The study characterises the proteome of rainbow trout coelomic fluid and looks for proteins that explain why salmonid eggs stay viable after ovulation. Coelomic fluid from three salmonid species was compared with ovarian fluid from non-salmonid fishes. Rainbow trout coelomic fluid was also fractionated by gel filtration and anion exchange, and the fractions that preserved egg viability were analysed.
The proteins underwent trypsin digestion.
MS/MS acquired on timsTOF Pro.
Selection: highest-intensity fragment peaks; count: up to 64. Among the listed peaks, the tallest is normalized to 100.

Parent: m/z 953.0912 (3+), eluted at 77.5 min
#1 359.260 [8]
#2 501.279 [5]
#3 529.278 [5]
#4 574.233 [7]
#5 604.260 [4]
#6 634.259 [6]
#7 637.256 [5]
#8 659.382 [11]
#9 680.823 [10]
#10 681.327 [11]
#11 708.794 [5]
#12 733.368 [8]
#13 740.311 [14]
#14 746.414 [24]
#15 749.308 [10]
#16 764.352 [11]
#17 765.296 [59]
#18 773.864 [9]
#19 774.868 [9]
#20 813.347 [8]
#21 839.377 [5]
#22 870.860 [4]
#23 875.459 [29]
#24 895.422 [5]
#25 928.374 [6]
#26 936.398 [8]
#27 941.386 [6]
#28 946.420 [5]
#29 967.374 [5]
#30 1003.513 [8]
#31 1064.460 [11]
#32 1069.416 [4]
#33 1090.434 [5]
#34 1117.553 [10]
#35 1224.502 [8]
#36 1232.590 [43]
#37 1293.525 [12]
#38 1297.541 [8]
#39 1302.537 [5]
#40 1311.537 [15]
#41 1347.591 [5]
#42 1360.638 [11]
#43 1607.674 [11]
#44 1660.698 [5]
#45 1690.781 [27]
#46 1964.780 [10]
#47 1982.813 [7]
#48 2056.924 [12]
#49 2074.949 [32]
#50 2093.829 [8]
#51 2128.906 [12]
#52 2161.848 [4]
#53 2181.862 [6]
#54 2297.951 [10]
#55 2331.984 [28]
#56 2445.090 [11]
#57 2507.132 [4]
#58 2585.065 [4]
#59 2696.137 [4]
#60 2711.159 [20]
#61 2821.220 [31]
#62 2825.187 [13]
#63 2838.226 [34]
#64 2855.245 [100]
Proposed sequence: GM(+15.99)YHFEWTVGSWQDNQESGGWLVK, likely, 80%; GMYHFEW(+15.99)TVGSWQDNQESGGWLVK, long shot, 15%
Fragment matches (top candidate):
| m/z | ion |
|---|---|
| 1232.59 | y(11) |
| 875.46 | y(8) |
| 1690.78 | y(15) |
| 746.41 | y(7) |
| 2711.16 | b(23) |
| 1311.54 | b(11) |
| 740.31 | b(12)-H2O²⁺ |
| 1293.53 | b(11)-H2O |
| 1607.67 | b(13)-H2O |
| 659.38 | y(6) |
| 1360.64 | y(12) |
| 681.33 | y(12)²⁺ iso1 |
| 680.82 | y(12)²⁺ |
| 749.31 | b(12)²⁺ |
| 1964.78 | b(16)-H2O |
| 1117.55 | y(10) |
| 773.86 | y(13)²⁺ |
| 359.26 | y(3) |
| 1003.51 | y(9) |
| 1224.50 | b(10) |
| 1297.54 | b(22)-H2O²⁺ |
| 2093.83 | b(17)-H2O |
| 813.35 | b(13)²⁺ |
| 1982.81 | b(16) |
| 2181.86 | b(18)-NH3 |
| 967.37 | b(7) |
| 895.42 | y(16)²⁺ |
| 870.86 | b(14)²⁺ |